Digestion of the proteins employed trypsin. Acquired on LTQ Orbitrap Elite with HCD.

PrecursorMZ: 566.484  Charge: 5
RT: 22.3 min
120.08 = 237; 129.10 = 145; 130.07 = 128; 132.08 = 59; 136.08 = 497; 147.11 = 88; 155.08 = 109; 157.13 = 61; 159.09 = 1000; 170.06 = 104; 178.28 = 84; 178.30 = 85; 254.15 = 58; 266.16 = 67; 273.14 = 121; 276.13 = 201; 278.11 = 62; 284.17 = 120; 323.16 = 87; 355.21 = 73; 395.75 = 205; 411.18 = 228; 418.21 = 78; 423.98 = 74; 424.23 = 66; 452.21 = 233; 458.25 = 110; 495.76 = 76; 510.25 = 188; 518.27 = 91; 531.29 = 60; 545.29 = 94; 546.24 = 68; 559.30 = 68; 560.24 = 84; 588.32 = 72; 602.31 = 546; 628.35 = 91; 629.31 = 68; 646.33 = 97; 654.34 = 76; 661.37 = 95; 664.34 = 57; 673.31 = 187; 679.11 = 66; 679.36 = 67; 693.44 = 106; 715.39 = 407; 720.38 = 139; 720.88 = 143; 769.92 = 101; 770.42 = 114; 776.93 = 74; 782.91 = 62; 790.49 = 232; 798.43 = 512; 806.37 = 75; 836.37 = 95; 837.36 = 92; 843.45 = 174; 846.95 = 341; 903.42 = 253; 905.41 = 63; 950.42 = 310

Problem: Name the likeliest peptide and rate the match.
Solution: LC[Carbamidomethyl]HVYYNWPGVIRVPAPC[Carbamidomethyl]QYAHK (confidence 99%)

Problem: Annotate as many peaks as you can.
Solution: y1 (147.11), y2 (284.17), y3 (355.21), y4 (518.27), y5 (646.33), y6 (806.37), y7 (903.42), y7(2+) (452.21), y12(2+) (720.38), y13(2+) (769.92), y14(2+) (798.43), y15(2+) (846.95), b3 (411.18), b4 (510.25), b5 (673.31), b6 (836.37), b7 (950.42), y1-H2O (129.10), y2-H2O (266.16), b8-NH3(2+) (560.24), int(PG) (155.08), int(PGV) (254.15), int(YN) (278.11), immonium Y (136.08), immonium W (159.09), y12(2+) iso1 (720.88), y13(2+) iso1 (770.42)

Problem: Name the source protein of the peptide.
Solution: Piwi-like protein 1 (Piwil1, Q9JMB7), residues 816 to 838.

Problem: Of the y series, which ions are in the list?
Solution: y1, y2, y3, y4, y5, y6, y7, y12, y13, y14 and y15.